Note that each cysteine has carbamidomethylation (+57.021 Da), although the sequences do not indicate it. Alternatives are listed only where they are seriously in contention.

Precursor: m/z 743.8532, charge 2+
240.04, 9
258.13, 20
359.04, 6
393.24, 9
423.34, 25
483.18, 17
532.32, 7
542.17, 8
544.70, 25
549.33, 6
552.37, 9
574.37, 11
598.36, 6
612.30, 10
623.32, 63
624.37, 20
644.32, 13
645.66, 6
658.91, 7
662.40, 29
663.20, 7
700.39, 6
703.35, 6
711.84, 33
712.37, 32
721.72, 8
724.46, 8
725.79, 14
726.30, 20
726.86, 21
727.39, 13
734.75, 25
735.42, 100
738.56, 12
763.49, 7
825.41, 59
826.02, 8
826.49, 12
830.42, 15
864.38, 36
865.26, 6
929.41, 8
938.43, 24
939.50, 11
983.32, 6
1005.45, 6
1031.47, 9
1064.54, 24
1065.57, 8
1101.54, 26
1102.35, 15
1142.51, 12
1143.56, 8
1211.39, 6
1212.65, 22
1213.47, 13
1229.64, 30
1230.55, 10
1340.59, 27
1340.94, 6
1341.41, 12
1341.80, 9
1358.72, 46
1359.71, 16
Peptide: KEQYLSDAEFEK
Assignment confidence: 0.99
Modified residues: none
Chemical formula: C66H99N15O24
Calculated monoisotopic mass: 1485.6987 Da
Backbone bonds with an ion: 9 of 11
Protein: HP domain-containing protein (AB1Y20_017897, A0AB34JQ23)
Position in protein: 799-810
Neutral mass: 1485.692 Da
Order taken from the database: S6-D7, F10-E11
Peak assignments:
- 258.13: b2
- 423.34: y3
- 532.32: b4-NH3
- 549.33: b4
- 552.37: y4
- 623.32: y5
- 624.37: y5 iso1
- 644.32: b5-H2O
- 662.40: b5
- 663.20: b5 iso1
- 734.75: parent-H2O(2+)
- 825.41: y7
- 864.38: b7
- 865.26: b7 iso1
- 938.43: y8
- 939.50: y8 iso1
- 1064.54: b9
- 1065.57: b9 iso1
- 1101.54: y9
- 1102.35: y9 iso1
- 1212.65: y10-NH3
- 1213.47: y10-NH3 iso1
- 1229.64: y10
- 1230.55: y10 iso1
- 1340.59: b11
- 1358.72: y11
- 1359.71: y11 iso1

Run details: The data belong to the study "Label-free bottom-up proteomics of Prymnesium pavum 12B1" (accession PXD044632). The origin of the sample is Prymnesium parvum. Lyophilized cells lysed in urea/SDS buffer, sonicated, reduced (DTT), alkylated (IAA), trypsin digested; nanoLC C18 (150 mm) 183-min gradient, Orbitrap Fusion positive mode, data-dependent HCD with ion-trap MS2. Conditions of this sample: strain: 12B1; material: lyophilized cell pellet; extract: tryptic peptides (urea/SDS lysate). Cleaved with trypsin. Instrument: Orbitrap Fusion; fragmentation: CID. Fragments were measured at unit resolution, so match them within 0.5 m/z.